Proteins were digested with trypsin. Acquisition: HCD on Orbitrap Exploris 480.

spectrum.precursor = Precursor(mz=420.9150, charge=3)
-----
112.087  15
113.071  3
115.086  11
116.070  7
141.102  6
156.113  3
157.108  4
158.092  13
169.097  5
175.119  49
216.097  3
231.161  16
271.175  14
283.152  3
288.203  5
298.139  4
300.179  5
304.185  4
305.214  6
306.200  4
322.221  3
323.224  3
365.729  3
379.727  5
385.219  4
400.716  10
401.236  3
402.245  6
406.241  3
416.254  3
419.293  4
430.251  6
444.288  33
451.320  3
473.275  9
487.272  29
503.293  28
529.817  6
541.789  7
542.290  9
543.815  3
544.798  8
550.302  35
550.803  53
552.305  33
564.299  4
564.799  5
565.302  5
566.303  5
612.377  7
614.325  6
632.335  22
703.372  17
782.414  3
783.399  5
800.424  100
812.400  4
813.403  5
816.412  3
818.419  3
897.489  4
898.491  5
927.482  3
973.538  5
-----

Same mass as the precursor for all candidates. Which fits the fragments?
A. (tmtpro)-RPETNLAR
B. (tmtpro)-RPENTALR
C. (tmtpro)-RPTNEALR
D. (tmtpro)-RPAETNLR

The answer is D, (tmtpro)-RPAETNLR. Matched fragment ions of the b and y series: 7 for A, 10 for B, 9 for C and 14 for D.

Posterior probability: 99%
Labelled peaks:
112.087: immonium R-NH3
141.102: PA-CO internal
157.108: y1-H2O
158.092: y1-NH3
169.097: PA internal
175.119: y1
216.097: TN internal
231.161: b1 2+
271.175: y2-NH3
288.203: y2
298.139: PAE internal
305.214: cleaved tag
306.200: b3-H2O 2+
379.727: b4 2+
385.219: y3-NH3
400.716: y7 2+
402.245: y3
430.251: b5 2+
487.272: b6 2+
503.293: y4
543.815: b7 2+
612.377: b3-NH3
614.325: y5-H2O
632.335: y5
703.372: y6
782.414: y7-H2O
783.399: y7-NH3
800.424: y7
973.538: b6